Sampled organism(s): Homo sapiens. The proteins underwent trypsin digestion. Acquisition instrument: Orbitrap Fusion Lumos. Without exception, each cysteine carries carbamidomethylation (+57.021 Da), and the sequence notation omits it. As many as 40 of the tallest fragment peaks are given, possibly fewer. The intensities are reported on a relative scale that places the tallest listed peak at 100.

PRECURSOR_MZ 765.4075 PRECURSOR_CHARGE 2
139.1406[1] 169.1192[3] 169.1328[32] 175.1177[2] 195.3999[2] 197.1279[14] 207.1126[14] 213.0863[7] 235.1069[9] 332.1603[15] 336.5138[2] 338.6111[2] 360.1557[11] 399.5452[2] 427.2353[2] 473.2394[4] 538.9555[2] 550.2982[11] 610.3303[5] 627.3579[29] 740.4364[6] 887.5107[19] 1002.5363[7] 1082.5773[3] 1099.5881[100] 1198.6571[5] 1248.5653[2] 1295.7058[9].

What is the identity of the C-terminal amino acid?
R, arginine.

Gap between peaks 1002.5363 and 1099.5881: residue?
A residue mass of 97.0528, that of proline (P), matches the observed gap of 97.0518.

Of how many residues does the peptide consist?
Residue count: 13.

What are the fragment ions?
169.13: internal PV-CO; 175.12: y1; 197.13: internal PV; 207.11: a2; 213.09: internal PD; 235.11: b2; 332.16: b3; 360.16: internal PDF; 473.24: internal PDFL; 550.30: y9++; 610.33: y5-NH3; 627.36: y5; 740.44: y6; 887.51: y7; 1002.54: y8; 1099.59: y9; 1198.66: y10; 1295.71: y11

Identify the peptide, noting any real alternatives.
- SFPVPDFLPNQLR (99%)

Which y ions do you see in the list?
y1, y5, y6, y7, y8, y9, y10 and y11.